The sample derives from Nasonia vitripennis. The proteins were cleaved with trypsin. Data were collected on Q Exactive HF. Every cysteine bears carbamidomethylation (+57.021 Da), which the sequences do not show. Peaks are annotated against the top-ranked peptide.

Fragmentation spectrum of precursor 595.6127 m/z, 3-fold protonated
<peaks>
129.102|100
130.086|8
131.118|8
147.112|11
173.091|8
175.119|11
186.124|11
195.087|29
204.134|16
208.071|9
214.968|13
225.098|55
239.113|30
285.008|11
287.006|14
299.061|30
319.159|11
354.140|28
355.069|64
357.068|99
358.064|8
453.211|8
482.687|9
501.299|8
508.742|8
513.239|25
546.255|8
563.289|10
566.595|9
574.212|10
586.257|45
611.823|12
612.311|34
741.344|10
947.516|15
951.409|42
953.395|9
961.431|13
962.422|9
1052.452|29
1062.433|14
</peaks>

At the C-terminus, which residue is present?
K, that is, lysine.

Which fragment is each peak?
* 147.11 = y1 +K
* 204.13 = y2 +G
* 319.16 = y3 +D
* 513.24 = y5 +GH
* 612.31 = y6 +V
* 741.34 = y7 +E
* 961.43 = y9 +GY
* 566.60 = y15+++
* 225.10 = b2 +SH
* 354.14 = b3 +E
* 453.21 = b4 +V
* 129.10 = y1-H2O
* 130.09 = y1-NH3
* 186.12 = y2-H2O
* 563.29 = b5-H2O

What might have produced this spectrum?
  SHEVKQDGYEVGHDGK | 0.99